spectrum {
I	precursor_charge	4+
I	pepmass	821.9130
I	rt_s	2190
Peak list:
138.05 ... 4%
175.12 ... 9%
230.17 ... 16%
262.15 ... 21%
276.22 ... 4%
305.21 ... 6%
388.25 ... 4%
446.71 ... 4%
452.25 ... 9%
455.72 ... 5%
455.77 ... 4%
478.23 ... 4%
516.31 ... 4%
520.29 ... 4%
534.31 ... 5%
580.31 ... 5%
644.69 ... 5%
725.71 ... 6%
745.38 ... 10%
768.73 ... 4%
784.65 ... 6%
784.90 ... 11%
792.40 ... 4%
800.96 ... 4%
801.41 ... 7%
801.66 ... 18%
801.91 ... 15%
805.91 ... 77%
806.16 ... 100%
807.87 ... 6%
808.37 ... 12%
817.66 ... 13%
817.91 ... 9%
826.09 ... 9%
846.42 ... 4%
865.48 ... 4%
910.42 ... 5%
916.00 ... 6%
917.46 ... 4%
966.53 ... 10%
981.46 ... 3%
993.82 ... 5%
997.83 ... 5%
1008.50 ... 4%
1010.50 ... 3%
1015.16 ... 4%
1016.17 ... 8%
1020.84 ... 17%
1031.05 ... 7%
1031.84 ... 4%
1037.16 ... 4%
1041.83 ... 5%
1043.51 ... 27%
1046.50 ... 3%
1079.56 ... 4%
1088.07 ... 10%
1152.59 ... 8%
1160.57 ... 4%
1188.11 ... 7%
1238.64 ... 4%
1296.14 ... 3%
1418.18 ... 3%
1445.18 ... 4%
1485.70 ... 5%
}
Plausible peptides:
1) (+304.21)-M(+15.99)QNDTAENETTEK(+304.21)EEK(+304.21)SESR: 0.99
Molecular formula: C115[13C]21H225N31[15N]6O53S
Calculated monoisotopic mass: 3283.6296 Da
Mass error: -2.0 ppm
Matched intensity: 66%
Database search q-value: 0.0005
Source protein: Caldesmon (CALD1, Q05682)
Order taken from the database: K13-E14, S17-E18
What each peak is: 175.12 y1; 262.15 y2; 305.21 intact tag; 452.25 b1; 455.77 y5^2; 478.23 y4; 516.31 b2-CH4SO; 520.29 y6^2; 534.31 y8^3; 580.31 b2; 644.69 y11^3; 725.71 y13^3; 745.38 b4-CH4SO; 768.73 y14^3; 792.40 y15^3; 800.96 y8^2; 805.91 p-CH4SO^4; 806.16 p-CH4SO^4 isotope; 817.66 p-NH3^4; 817.91 p-NH3^4 isotope; 826.09 y16^3; 846.42 b5-CH4SO; 865.48 y9^2; 910.42 b5; 916.00 y10^2; 917.46 b6-CH4SO; 966.53 y11^2; 981.46 b6; 1008.50 b18^3; 1031.05 y12^2; 1046.50 b7-CH4SO; 1079.56 y13-NH3^2; 1088.07 y13^2; 1152.59 y14^2; 1188.11 y15^2; 1238.64 y16^2; 1296.14 y17^2

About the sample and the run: The sample material stems from Homo sapiens. Digestion: trypsin. Run on Orbitrap Exploris 480, fragmented with HCD.